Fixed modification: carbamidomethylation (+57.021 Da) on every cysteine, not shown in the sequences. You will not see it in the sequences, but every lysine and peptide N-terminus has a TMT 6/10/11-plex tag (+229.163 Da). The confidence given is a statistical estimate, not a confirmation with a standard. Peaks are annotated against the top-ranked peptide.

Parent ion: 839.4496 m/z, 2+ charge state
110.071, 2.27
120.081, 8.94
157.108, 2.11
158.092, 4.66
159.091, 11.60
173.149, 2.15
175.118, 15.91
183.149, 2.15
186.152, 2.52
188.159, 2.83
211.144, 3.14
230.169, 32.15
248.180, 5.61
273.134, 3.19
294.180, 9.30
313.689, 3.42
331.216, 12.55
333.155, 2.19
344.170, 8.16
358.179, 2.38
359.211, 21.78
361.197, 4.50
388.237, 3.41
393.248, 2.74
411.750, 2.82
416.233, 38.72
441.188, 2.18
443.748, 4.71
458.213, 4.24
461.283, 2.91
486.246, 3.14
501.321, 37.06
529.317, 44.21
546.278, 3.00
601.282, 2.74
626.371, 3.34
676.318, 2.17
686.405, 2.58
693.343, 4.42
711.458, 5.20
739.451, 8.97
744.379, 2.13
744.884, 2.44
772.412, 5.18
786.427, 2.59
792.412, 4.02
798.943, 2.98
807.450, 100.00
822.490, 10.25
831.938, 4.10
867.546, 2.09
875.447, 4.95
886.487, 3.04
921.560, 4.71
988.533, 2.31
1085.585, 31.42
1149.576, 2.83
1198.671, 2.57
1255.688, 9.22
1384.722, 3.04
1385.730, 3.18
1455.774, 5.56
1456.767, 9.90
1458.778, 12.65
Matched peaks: y1 +R (175.118); y2 +W (361.197); y4 +AN (546.278); y5 +F (693.343); y6 +V (792.412); y9 +PLM[Oxidation] (1149.576); b1 +E (359.211); b2 +G (416.233); b3 +L (529.317); b4 +P (626.371); b5 +L (739.451); b6 +M[Oxidation] (886.487); y1-H2O (157.108); y1-NH3 (158.092); y2-NH3 (344.170); y3-NH3 (458.213); y5-NH3 (676.318); y7-CH4SO (875.447); y8-CH4SO (988.533); y9-CH4SO (1085.585); y10-CH4SO (1198.671); y11-CH4SO (1255.688); b6-CH4SO (822.490); b7-CH4SO (921.560); a1 (331.216); a2 (388.237); a3 (501.321); a5 (711.458); parent-CH4SO^2+ (807.450); internal LP-CO (183.149); internal LP (211.144); internal FAN (333.155); internal PLM[Oxidation] (358.179); F immonium (120.081); W immonium (159.091); intact tag (230.169)
Top hit: EGLPLM[Oxidation]VFANWR, 99%
Mods: oxidation on M6; Molecular formula: C75[13C]4H121N18[15N]O19S; Monoisotopic mass: 1676.8911 Da; Mass error: -3.9 ppm; Share of listed intensity explained: 81%; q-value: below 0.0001; Species: Mus musculus

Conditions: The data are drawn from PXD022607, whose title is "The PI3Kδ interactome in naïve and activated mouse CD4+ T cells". Sample: Mus musculus. Recorded for this sample: material: CD4+ T cell blasts; extract: streptavidin affinity purification; mixed: p110δ-AviTag vs control pull-down, unstimulated vs TCR-stimulated. Digestion enzyme: trypsin. Spectra were recorded on Q Exactive Plus using HCD fragmentation.